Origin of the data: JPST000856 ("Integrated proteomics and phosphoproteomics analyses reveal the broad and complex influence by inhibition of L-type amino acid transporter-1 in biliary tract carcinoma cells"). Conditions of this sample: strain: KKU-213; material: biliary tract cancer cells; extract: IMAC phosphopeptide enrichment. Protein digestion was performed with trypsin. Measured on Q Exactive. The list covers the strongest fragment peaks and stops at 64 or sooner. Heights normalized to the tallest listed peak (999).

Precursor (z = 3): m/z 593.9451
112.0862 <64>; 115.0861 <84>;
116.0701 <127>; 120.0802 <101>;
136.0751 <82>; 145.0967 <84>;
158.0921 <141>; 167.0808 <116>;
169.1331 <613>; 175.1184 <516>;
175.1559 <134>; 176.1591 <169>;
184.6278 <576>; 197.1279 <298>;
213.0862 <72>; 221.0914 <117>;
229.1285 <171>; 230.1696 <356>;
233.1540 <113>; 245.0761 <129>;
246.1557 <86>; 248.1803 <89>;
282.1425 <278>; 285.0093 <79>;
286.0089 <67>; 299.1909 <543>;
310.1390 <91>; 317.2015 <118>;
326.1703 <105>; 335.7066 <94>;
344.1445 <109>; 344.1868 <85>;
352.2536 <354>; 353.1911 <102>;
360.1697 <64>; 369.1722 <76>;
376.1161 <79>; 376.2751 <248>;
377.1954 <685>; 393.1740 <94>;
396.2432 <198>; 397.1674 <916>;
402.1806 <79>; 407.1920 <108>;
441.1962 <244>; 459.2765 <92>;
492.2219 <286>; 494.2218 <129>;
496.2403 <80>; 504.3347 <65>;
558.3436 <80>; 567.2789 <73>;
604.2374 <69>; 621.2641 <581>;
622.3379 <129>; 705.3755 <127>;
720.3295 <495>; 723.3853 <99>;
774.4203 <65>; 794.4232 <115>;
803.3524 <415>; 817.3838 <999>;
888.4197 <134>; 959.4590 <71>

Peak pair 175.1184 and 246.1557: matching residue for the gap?
The residue matching the gap of 71.0373 is alanine (A), residue mass 71.0371.

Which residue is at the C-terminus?
R (arginine).

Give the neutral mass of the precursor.
1778.813 Da, obtained as 3 × (m/z − 1.00728).

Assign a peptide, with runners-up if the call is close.
(tmt)-S(ph)PPETAAPVEDMAR - confident

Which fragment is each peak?
175.1184 (y1), 246.1557 (y2), 377.1954 (y3), 492.2219 (y4), 621.2641 (y5), 817.3838 (y7), 888.4197 (y8), 959.4590 (y9), 397.1674 (b1), 494.2218 (b2), 158.0921 (y1-NH3), 229.1285 (y2-NH3), 360.1697 (y3-NH3), 604.2374 (y5-NH3), 396.2432 (b2-H3PO4), 622.3379 (b4-H3PO4), 723.3853 (b5-H3PO4), 803.3524 (b5-H2O), 794.4232 (b6-H3PO4), 369.1722 (a1), 169.1331 (int PV-CO), 197.1279 (int PV), 245.0761 (int ED), 326.1703 (int PVE), 344.1445 (int VED), 376.1161 (int EDM), 441.1962 (int PVED), 496.2403 (int PPETA), 567.2789 (int PPETAA), 112.0862 (imm R-NH3), 230.1696 (whole tag)

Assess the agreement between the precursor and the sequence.
Since the calculated m/z is 593.9444, the error works out to +1.2 ppm.

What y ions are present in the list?
y1, y2, y3, y4, y5, y7, y8 and y9.

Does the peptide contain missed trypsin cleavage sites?
There are none.

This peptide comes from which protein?
Bargin (BARGIN, Q6ZT62), residues 558 to 571 (not unique: other genes encoding it, 1).